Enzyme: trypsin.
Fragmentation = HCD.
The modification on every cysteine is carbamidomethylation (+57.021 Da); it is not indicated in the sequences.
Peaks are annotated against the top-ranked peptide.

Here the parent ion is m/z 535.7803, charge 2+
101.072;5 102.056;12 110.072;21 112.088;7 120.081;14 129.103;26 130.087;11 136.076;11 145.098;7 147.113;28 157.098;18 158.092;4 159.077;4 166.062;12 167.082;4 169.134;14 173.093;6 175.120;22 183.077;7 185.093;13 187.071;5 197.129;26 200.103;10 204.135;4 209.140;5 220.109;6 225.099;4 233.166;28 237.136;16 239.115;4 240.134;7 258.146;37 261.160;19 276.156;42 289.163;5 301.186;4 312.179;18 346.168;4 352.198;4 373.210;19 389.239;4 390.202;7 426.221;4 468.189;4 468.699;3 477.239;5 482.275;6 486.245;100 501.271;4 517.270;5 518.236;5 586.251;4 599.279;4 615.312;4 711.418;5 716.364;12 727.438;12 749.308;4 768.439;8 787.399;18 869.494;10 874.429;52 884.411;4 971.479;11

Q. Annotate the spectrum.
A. 147.113 y1 +K | 276.156 y2 +E | 373.210 y3 +P | 501.271 y4 +Q | 615.312 y5 +N | 716.364 y6 +T | 787.399 y7 +A | 874.429 y8 +S | 971.479 y9 +P | 486.245 y9(2+) | 197.129 b2 +VP | 129.103 y1-H2O | 130.087 y1-NH3 | 258.146 y2-H2O | 477.239 y9-H2O(2+) | 169.134 a2 | 145.098 internal-AT-CO | 157.098 internal-PS-CO | 159.077 internal-SA | 167.082 internal-PS-H2O | 173.093 internal-AT | 185.093 internal-PS | 599.279 internal-PSATNQ | 101.072 Q immonium | 102.056 E immonium

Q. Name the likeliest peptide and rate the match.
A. VPSATNQPEK
Confidence in the match: 99%